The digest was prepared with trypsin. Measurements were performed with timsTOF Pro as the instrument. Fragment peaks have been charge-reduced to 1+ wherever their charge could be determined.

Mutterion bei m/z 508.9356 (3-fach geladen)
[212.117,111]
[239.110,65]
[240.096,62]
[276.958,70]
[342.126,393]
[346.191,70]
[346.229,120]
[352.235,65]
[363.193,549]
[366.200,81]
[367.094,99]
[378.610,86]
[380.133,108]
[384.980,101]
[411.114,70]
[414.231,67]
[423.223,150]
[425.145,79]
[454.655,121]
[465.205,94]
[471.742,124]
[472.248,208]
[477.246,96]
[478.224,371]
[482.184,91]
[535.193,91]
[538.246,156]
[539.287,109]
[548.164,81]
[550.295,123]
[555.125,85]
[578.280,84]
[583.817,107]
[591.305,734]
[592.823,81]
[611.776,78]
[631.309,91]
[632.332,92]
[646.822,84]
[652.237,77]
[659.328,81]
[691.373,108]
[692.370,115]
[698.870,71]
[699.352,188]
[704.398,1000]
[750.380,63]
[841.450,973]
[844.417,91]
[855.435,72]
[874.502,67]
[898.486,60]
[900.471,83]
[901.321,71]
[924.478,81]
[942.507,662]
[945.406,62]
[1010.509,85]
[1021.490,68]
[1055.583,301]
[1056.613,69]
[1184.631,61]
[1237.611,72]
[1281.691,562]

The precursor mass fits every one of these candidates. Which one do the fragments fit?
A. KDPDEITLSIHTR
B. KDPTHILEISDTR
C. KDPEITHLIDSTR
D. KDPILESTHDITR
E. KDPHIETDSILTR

Answer: C
Matching b and y ions: 4 for A, 7 for B, 11 for C, 4 for D and 5 for E.

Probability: 99%
Annotated peaks:
y3 363.193
y4 478.224
y10-H2O++ 583.817
y5 591.305
y10++ 592.823
y11-H2O++ 632.332
y12++ 698.870
y6 704.398
y7 841.450
y8-H2O 924.478
y8 942.507
y9 1055.583
y10 1184.631
y11 1281.691